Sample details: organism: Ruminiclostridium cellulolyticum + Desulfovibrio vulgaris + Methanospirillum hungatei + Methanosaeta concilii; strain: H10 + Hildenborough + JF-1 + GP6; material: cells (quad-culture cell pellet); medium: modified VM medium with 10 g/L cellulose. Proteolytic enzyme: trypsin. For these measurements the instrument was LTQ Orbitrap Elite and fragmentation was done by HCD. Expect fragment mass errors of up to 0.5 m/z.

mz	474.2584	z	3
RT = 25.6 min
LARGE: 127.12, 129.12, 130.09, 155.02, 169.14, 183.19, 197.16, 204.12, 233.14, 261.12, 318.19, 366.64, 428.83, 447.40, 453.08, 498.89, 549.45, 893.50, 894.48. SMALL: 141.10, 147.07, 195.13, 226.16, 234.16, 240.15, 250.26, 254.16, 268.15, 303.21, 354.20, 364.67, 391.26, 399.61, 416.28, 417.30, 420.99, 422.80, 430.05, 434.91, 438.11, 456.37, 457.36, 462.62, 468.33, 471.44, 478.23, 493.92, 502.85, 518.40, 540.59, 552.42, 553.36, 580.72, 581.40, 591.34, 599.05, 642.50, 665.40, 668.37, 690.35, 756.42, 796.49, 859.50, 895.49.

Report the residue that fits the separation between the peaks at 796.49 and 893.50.
Measured gap 97.01 versus residue mass 97.05: a match to proline (P).

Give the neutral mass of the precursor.
With 1.00728 as the proton mass, (m/z − 1.00728) × 3 = 1419.753 Da.

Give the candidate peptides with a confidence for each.
1. M[Oxidation]IGPIPQDHIVGK	0.99

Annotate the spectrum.
ion	m/z
y1-H2O	129.12
y1	147.07
y2	204.12
a2	233.14
b2	261.12
y3	303.21
b3	318.19
y4	416.28
b8^2	434.91
y8^2	447.40
p-H2O^3	468.33
y10^2	552.42
y5	553.36
y11^2	580.72
y6	668.37
y7	796.49
y8	893.50
y8 13C	894.48

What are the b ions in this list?
b2, b3 and b8.

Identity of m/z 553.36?
Assignment for m/z 553.36: y5, i.e. the last 5 residues (HIVGK), charge 1+.

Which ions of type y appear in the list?
y1, y2, y3, y4, y5, y6, y7, y8, y10 and y11.